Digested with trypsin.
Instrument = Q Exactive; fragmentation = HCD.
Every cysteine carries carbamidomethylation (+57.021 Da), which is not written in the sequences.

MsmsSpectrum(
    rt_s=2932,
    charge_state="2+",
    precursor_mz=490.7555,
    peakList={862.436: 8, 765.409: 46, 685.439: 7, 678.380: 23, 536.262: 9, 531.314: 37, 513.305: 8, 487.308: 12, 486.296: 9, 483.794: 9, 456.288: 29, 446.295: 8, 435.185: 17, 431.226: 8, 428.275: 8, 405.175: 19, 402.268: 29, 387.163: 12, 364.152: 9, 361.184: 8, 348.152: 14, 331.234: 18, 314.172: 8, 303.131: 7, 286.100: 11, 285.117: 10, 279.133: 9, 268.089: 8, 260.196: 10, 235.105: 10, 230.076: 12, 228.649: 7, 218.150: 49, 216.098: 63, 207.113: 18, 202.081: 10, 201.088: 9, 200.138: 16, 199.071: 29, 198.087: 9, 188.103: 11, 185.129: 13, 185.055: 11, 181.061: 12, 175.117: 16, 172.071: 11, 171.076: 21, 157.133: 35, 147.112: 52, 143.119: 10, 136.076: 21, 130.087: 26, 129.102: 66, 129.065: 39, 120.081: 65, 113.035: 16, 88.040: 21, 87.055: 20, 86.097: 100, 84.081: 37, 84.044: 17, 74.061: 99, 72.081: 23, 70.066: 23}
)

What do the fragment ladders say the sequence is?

The precursor m/z of 490.7555 at charge 2+ translates to a neutral mass of 979.496 Da.

y series, read from the C-terminus, beginning at water plus a proton (19.018):
y1 147.112: +128.094 = K
y2 218.150: +71.038 = A
y3 331.234: +113.084 = L/I
y4 402.268: +71.034 = A
y5 531.314: +129.046 = E
y6 678.380: +147.066 = F
y7 765.409: +87.029 = S
From the last y ion to the intact peptide (MH+): 215.09 = possibly N + T, or Q + S (order not shown)

b series, reading in from the N-terminus, initial value a proton (1.007):
b2 216.098: +215.091 = possibly N + T, or Q + S (order not shown)
b3 303.131: +87.033 = S

The steps fix (215.091 Da)SFEALAK, where a mass stands for residues that they leave open. Mass does not tell L from I, so L stands for either.

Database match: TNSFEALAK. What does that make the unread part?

TN weighs 215.091, for the gap of 215.091.
Whole peptide: calculated 979.497 Da, measured 979.496.

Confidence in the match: 99%
Peaks accounted for: 74.061 a1, 84.044 imm(E-18), 84.081 imm(K-17), 86.097 imm(L/I), 87.055 imm(N), 120.081 imm(F), 129.102 y1-18, 130.087 y1-17, 147.112 y1, 157.133 internal-AL-28, 185.129 internal-AL, 188.103 a2, 198.087 b2-18, 199.071 b2-17, 200.138 y2-18, 201.088 internal-EA, 202.081 internal-NS, 207.113 internal-SF-28, 216.098 b2, 218.150 y2, 235.105 internal-SF, 285.117 b3-18, 286.100 b3-17, 303.131 b3, 314.172 internal-EAL, 331.234 y3, 348.152 internal-FEA, 364.152 internal-SFE, 402.268 y4, 431.226 y8-18^2, 435.185 internal-SFEA, 513.305 y5-18, 531.314 y5, 678.380 y6, 765.409 y7, 862.436 y8-17